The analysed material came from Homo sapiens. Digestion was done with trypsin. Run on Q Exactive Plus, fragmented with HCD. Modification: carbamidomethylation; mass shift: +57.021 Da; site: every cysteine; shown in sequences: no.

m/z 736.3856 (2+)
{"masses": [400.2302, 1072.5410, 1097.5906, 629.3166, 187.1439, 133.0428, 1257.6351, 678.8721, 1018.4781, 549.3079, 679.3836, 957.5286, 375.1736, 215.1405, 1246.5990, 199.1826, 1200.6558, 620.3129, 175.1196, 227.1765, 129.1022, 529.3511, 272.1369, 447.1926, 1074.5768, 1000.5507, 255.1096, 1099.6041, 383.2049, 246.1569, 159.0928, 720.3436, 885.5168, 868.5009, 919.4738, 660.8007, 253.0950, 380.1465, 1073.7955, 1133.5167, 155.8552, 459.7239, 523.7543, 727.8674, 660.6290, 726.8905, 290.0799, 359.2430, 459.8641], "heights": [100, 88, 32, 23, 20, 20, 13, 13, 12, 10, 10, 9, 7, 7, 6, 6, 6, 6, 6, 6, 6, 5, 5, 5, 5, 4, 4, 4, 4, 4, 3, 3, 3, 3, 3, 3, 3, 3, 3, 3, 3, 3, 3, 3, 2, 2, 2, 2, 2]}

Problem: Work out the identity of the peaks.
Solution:
y1: 175.1196
y2: 246.1569
y4: 400.2302
y8: 919.4738
y11: 1200.6558
y12++: 678.8721
b2: 272.1369
b8: 957.5286
b9: 1072.5410
y4-NH3: 383.2049
b2-NH3: 255.1096
precursor-NH3++: 727.8674

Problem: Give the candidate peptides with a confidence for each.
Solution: DRPALQLYDPGAR
Confidence: 0.99

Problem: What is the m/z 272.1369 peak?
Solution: m/z: 272.1369 | Ion: b2 | Description: the first 2 residues (DR), charge 1+

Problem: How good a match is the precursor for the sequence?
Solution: m/z calculated: 736.3862. Resulting error: -0.9 ppm.

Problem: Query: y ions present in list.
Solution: y1, y2, y4, y8, y11 and y12.